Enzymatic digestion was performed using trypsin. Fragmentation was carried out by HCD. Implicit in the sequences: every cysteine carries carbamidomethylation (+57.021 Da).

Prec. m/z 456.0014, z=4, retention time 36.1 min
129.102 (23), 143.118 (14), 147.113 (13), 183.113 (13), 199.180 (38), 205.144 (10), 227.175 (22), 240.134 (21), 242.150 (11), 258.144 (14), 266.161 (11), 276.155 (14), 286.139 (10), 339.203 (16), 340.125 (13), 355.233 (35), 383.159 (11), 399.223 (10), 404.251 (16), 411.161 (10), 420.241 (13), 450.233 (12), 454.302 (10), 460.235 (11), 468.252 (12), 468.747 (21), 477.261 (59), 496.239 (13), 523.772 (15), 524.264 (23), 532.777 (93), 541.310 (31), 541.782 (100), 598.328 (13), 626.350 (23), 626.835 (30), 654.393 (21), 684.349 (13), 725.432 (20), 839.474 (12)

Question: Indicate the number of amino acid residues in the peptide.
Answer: It has 16 residues.

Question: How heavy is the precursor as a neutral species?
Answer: Neutral mass = 4 × (m/z − 1.00728) = 1819.976 Da.

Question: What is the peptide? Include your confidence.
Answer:
#1 LLQVDGLENNALHKEK, 99%

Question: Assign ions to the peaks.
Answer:
y1	147.113
y2	276.155
y3	404.251
y4	541.310
y5	654.393
y6	725.432
y7	839.474
y7(2+)	420.241
y8(2+)	477.261
y9(2+)	541.782
y10(2+)	598.328
y10(3+)	399.223
y11(2+)	626.835
y12(2+)	684.349
b2	227.175
b3	355.233
b4	454.302
b6	626.350
y1-H2O	129.102
y2-H2O	258.144
y8-H2O(2+)	468.252
y8-NH3(2+)	468.747
y9-H2O(2+)	532.777
a2	199.180
LQ internal	242.150
HK internal	266.161
DGL internal	286.139

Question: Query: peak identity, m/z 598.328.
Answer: The signal at m/z 598.328 is annotated y10(2+): the last 10 residues (LENNALHKEK), charge 2+.

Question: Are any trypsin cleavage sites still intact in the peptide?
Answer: 1 (after K14).

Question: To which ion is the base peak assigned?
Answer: The ion y9(2+) accounts for m/z 541.782: the last 9 residues (ENNALHKEK), charge 2+.

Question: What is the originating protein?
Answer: Endonuclease V (ENDOV, Q8N8Q3), residues 157 to 172.